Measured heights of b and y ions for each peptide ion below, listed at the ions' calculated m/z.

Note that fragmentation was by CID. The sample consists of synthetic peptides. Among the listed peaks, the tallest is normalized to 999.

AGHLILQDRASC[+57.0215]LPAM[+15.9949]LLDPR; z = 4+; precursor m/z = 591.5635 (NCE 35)
175.119 10 y1
272.172 719 y2
307.187 30 y5 2+
379.209 20 b4
380.705 90 y6 2+
387.199 170 y3
388.216 50 b11 3+
441.559 20 b12 3+
464.750 230 y8 2+
479.254 60 b13 3+
492.293 20 b5
500.283 270 y4
502.785 20 b9 2+
505.931 10 y13 3+
511.605 160 b14 3+
521.292 40 y9 2+
535.284 300 b15 3+
538.304 50 b10 2+
581.820 20 b11 2+
584.296 110 b16 3+
601.307 10 y10 2+
605.377 20 b6
613.367 320 y5
621.990 190 b17 3+
624.654 20 y16 3+
644.823 30 y11 2+
659.685 519 b18 3+
661.835 270 b12 2+
680.342 30 y12 2+
698.027 390 b19 3+
700.043 40 y18 3+
718.377 999 b13 2+
730.378 30 b20 3+
733.436 100 b7
745.729 20 y19 3+
758.392 10 y13 2+
760.402 160 y6
764.737 20 y20 3+
766.904 40 b14 2+
802.422 450 b15 2+
831.439 50 y7
875.940 689 b16 2+
928.492 90 y8
932.482 300 b17 2+

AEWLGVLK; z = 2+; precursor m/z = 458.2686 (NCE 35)
147.113 10 y1
201.087 350 b2
260.197 60 y2
358.229 80 y6 2+
359.265 30 y3
387.166 130 b3
416.287 210 y4
422.750 30 y7 2+
500.250 110 b4
529.371 150 y5
557.272 10 b5
656.340 40 b6
715.450 999 y6
769.424 40 b7

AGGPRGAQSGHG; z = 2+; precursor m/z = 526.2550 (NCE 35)
213.098 130 y2
270.120 39 y3
357.152 65 y4
433.715 104 y9 2+
439.241 39 b5
462.226 143 y10 2+
485.210 26 y5
488.739 999 b11 2+
490.736 39 y11 2+
496.263 65 b6
556.247 26 y6
567.300 65 b7
613.269 65 y7
695.358 195 b8
782.390 117 b9
839.412 571 b10

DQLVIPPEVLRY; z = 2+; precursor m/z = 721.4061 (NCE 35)
244.093 60 b2
338.182 20 y2
357.177 120 b3
437.245 20 y7 2+
451.266 10 y3
456.245 260 b4
493.787 10 y8 2+
550.335 20 y4
569.329 430 b5
599.863 40 y10 2+
630.869 200 b11 2+
663.893 120 y11 2+
666.382 40 b6
679.377 20 y5
763.435 50 b7
776.430 20 y6
873.483 999 y7
892.477 130 b8
986.567 450 y8
991.546 350 b9
1085.635 60 y9
1104.630 10 b10
1198.719 30 y10

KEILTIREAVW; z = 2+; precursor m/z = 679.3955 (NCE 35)
205.097 30 y1
258.145 40 b2
304.166 40 y2
371.229 70 b3
484.313 80 b4
492.298 20 b8 2+
527.816 150 b9 2+
550.827 10 y9 2+
577.351 999 b10 2+
585.361 30 b5
660.346 90 y5
698.445 30 b6
773.430 110 y6
854.546 30 b7
874.478 270 y7
983.588 30 b8
987.562 190 y8
1054.625 100 b9
1100.646 200 y9
1153.694 160 b10
1229.689 180 y10

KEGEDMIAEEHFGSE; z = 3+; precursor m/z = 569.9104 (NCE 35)
235.092 80 y2
292.114 30 y3
345.642 10 b6 2+
402.184 170 b7 2+
417.667 60 y7 2+
437.702 150 b8 2+
439.182 200 y4
444.209 200 b4
453.185 260 y8 2+
502.224 140 b9 2+
509.727 50 y9 2+
576.241 50 y5
635.274 599 b11 2+
690.276 410 b6
705.284 170 y6
708.809 260 b12 2+
725.793 30 y13 2+
737.319 519 b13 2+
780.835 999 b14 2+
790.315 80 y14 2+
803.360 310 b7
834.326 220 y7
874.398 70 b8
905.364 340 y8
1018.448 10 y9